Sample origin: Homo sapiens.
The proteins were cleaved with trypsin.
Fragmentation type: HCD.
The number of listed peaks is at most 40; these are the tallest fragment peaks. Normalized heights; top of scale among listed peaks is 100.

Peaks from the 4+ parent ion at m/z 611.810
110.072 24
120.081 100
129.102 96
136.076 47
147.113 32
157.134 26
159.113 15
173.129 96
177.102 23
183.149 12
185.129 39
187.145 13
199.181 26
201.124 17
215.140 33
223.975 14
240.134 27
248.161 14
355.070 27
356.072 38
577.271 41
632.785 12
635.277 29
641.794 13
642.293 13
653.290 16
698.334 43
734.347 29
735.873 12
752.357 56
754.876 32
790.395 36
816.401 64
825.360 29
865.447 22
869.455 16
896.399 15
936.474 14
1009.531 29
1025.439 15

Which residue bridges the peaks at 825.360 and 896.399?
Taking the difference yields 71.039, in agreement with alanine (A), residue mass 71.037.

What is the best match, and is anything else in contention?
EGHVETVLALLEKEASQAC[+57.0215]MTK, firm, 99%

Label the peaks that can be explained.
- Imm-H, 110.07
- y1-H2O+, 129.10
- y1+, 147.11
- y2+, 248.16
- y10++, 577.27
- y11-H2O++, 632.79
- b6-H2O+, 635.28
- y11++, 641.79
- y11++ iso1, 642.29
- b6+, 653.29
- y12++, 698.33
- b7-H2O+, 734.35
- b7+, 752.36
- y13++, 754.88
- y14++, 790.40
- y7+, 825.36
- b8+, 865.45
- y8+, 896.40
- b9+, 936.47
- y9+, 1025.44